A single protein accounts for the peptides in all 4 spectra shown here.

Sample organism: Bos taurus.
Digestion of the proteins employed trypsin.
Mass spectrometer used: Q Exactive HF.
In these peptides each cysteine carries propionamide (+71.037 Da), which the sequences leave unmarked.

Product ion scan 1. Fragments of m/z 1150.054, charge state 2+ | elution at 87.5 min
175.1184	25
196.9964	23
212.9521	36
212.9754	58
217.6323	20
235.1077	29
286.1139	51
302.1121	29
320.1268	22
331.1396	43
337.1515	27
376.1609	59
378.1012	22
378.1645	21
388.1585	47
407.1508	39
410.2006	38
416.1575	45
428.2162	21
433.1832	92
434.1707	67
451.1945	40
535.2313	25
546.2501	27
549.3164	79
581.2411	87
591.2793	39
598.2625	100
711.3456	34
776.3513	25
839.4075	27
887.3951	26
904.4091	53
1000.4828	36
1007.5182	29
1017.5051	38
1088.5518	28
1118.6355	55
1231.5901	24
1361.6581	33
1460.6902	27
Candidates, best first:
- AYAGDIANQLASDAVQIFGGNGF 99%
Fragment assignments: {"337.1515": "y3 +NGF", "451.1945": "y5 +GG", "598.2625": "y6 +F", "711.3456": "y7 +I", "839.4075": "y8 +Q", "235.1077": "b2 +AY", "591.2793": "b6", "776.3513": "b8 +AN", "904.4091": "b9 +Q", "1017.5051": "b10 +L", "1088.5518": "b11 +A", "1460.6902": "b15", "320.1268": "y3-NH3", "376.1609": "y4-H2O", "434.1707": "y5-NH3", "581.2411": "y6-NH3", "887.3951": "b9-NH3", "1000.4828": "b10-NH3", "286.1139": "GGNG internal"}

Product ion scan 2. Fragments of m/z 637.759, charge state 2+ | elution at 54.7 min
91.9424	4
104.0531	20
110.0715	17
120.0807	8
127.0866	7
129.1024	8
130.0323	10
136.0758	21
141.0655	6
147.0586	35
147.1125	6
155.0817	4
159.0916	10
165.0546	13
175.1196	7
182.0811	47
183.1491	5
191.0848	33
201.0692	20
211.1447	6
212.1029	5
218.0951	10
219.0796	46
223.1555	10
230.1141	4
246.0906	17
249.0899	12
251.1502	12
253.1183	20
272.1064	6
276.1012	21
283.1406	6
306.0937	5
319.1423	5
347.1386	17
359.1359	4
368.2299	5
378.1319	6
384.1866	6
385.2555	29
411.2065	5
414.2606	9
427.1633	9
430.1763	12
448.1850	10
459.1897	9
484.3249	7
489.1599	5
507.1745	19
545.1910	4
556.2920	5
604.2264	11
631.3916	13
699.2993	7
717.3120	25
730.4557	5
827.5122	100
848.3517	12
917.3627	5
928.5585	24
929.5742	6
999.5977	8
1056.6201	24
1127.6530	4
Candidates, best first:
- M[Oxidation]TEEPLMCAY 99%
Fragment assignments: {"182.0811": "y1 +Y", "253.1183": "y2 +A", "427.1633": "y3 +C", "249.0899": "b2 +M[Oxidation]T", "378.1319": "b3 +E", "507.1745": "b4 +E", "604.2264": "b5 +P", "717.3120": "b6 +L", "848.3517": "b7 +M", "489.1599": "b4-H2O", "699.2993": "b6-H2O", "104.0531": "immonium M", "136.0758": "immonium Y"}

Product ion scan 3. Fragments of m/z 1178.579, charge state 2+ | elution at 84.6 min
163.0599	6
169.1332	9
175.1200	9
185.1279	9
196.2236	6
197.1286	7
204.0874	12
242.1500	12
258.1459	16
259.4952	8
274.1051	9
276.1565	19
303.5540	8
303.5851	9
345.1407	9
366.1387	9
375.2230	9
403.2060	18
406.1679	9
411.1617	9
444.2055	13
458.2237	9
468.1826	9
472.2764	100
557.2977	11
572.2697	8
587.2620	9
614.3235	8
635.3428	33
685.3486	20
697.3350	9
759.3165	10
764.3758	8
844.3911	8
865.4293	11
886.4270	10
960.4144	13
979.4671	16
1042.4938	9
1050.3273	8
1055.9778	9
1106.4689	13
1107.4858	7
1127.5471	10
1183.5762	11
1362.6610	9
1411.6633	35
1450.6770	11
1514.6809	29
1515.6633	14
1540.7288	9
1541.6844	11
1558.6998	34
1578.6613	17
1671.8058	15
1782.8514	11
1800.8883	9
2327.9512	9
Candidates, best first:
- LASDAVQIFGGNGFNTEYPVEK 99%
Fragment assignments: {"276.1565": "y2 +EK", "375.2230": "y3 +V", "472.2764": "y4 +P", "635.3428": "y5 +Y", "764.3758": "y6 +E", "865.4293": "y7 +T", "979.4671": "y8 +N", "1183.5762": "y10 +GF", "1411.6633": "y13 +GGN", "1558.6998": "y14 +F", "1671.8058": "y15 +I", "185.1279": "b2 +LA", "458.2237": "b5 +SDA", "557.2977": "b6 +V", "685.3486": "b7 +Q", "258.1459": "y2-H2O", "697.3350": "y13-H2O(2+)", "1540.7288": "y14-H2O", "1541.6844": "y14-NH3", "1782.8514": "y16-NH3", "169.1332": "PV-CO internal", "197.1286": "PV internal", "242.1500": "QI internal", "274.1051": "ASD internal", "345.1407": "NTE internal"}

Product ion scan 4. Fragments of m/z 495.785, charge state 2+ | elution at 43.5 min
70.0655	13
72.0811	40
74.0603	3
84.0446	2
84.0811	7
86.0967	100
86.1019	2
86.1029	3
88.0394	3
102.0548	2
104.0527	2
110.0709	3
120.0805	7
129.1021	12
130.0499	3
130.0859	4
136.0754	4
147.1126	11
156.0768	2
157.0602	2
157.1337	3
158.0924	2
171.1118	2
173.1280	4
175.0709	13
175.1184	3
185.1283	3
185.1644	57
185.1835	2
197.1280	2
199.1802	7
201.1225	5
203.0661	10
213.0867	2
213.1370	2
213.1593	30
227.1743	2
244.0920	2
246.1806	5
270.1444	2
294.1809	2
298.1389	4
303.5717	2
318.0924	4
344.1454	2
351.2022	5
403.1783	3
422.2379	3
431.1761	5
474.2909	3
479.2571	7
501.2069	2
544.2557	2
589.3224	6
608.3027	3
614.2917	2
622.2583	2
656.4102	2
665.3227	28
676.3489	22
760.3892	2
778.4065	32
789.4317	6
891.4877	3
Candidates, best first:
- VLIGEGAGFK 99%
Fragment assignments: {"147.1126": "y1 +K", "294.1809": "y2 +F", "351.2022": "y3 +G", "422.2379": "y4 +A", "479.2571": "y5 +G", "608.3027": "y6 +E", "665.3227": "y7 +G", "778.4065": "y8 +I", "891.4877": "y9 +L", "213.1593": "b2 +VL", "129.1021": "y1-H2O", "130.0859": "y1-NH3", "760.3892": "y8-H2O", "185.1644": "a2", "171.1118": "IG internal", "199.1802": "LI-CO internal", "227.1743": "LI internal", "244.0920": "GEG internal", "72.0811": "immonium V", "84.0446": "immonium E-H2O", "84.0811": "immonium K-NH3", "86.0967": "immonium L/I", "102.0548": "immonium E", "120.0805": "immonium F"}

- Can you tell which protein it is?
  Medium-chain specific acyl-CoA dehydrogenase, mitochondrial (ACADM, Q3SZB4).

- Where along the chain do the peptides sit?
  MTEEPLMCAY (149-158), VLIGEGAGFK (262-271), AYAGDIANQLASDAVQIFGGNGF (359-381), LASDAVQIFGGNGFNTEYPVEK (368-389).

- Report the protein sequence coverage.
  Covered residues: 51/421 (12%).